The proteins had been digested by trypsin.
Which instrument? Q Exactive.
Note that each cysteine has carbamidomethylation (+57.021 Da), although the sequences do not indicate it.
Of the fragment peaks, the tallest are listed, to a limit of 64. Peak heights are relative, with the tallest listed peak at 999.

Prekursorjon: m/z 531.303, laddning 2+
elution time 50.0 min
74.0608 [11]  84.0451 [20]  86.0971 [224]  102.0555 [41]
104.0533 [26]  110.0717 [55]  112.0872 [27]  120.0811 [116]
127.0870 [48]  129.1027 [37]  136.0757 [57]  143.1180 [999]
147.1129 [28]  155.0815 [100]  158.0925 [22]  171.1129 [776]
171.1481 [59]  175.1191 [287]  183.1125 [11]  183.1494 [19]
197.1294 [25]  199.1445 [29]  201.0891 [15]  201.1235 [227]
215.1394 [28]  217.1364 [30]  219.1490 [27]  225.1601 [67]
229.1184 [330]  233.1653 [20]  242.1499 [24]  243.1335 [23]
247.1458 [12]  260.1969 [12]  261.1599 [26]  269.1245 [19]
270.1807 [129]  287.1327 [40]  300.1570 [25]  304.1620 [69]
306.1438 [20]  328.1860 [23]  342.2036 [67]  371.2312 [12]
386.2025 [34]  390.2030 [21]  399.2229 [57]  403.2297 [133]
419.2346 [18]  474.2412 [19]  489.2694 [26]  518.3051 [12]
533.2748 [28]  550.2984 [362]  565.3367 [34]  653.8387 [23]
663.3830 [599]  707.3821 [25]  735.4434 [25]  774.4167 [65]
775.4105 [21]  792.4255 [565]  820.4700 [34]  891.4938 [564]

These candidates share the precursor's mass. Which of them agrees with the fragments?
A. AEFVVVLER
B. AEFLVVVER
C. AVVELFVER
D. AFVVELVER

The answer is C. Matched ions (b and y): 3 for A, 4 for B, 10 for C and 3 for D.

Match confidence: confident
Marked peaks:
84.0451  immonium E-H2O
86.0971  immonium L/I
102.0555  immonium E
112.0872  immonium R-NH3
120.0811  immonium F
143.1180  a2
158.0925  y1-NH3
171.1129  b2
171.1481  int VV-CO
175.1191  y1
199.1445  int VV
201.1235  int VE-CO
215.1394  int EL-CO
219.1490  int FV-CO
229.1184  int VE
233.1653  int LF-CO
243.1335  int EL
247.1458  int FV
261.1599  int LF
270.1807  b3
287.1327  y2-NH3
304.1620  y2
328.1860  int VVE
342.2036  int VEL
371.2312  a4
386.2025  y3-NH3
390.2030  int ELF
399.2229  b4
403.2297  y3
489.2694  int VELF
533.2748  y4-NH3
550.2984  y4
663.3830  y5
774.4167  y6-H2O
792.4255  y6
891.4938  y7